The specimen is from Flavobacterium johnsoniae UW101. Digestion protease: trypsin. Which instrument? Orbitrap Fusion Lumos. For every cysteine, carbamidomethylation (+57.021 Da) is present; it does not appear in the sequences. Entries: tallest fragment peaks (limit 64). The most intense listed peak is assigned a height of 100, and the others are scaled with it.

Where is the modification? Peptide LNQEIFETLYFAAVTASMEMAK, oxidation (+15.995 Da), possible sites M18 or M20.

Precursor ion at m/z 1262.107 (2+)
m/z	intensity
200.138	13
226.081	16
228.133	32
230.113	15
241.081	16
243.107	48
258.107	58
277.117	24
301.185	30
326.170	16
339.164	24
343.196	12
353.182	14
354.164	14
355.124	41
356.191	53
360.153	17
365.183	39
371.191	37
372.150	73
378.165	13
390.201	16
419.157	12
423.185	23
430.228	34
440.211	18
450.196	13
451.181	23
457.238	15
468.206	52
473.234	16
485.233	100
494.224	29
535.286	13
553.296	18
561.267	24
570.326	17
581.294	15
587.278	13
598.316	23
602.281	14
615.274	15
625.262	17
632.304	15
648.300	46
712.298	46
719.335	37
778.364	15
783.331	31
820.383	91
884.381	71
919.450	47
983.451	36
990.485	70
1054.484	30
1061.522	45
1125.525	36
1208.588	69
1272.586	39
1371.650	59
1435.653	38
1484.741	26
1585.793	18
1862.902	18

With the modification at M20, the peptide reads LNQEIFETLYFAAVTASMEM[+15.9949]AK. Ion evidence (y3 at 365.183 and y4 at 494.224) fits M20, not M18.

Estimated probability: 0.99
Explained peaks: 200.14 [a2] | 228.13 [b2] | 301.19 [y3-CH4SO] | 339.16 [b3-NH3] | 343.20 [int AAVT] | 353.18 [int QEI-H2O] | 356.19 [b3] | 360.15 [int FET-H2O] | 365.18 [y3] | 371.19 [int QEI] | 372.15 [int NQE] | 378.17 [int FET] | 390.20 [int EIF] | 419.16 [int ASME] | 430.23 [y4-CH4SO] | 457.24 [a4] | 468.21 [b4-NH3] | 485.23 [b4] | 494.22 [y4] | 561.27 [y5-CH4SO] | 581.29 [b5-NH3] | 598.32 [b5] | 625.26 [y5] | 648.30 [y6-CH4SO] | 712.30 [y6] | 719.34 [y7-CH4SO] | 783.33 [y7] | 820.38 [y8-CH4SO] | 884.38 [y8] | 919.45 [y9-CH4SO] | 983.45 [y9] | 990.49 [y10-CH4SO] | 1054.48 [y10] | 1061.52 [y11-CH4SO] | 1125.53 [y11] | 1208.59 [y12-CH4SO] | 1272.59 [y12] | 1371.65 [y13-CH4SO] | 1435.65 [y13] | 1484.74 [y14-CH4SO] | 1585.79 [y15-CH4SO]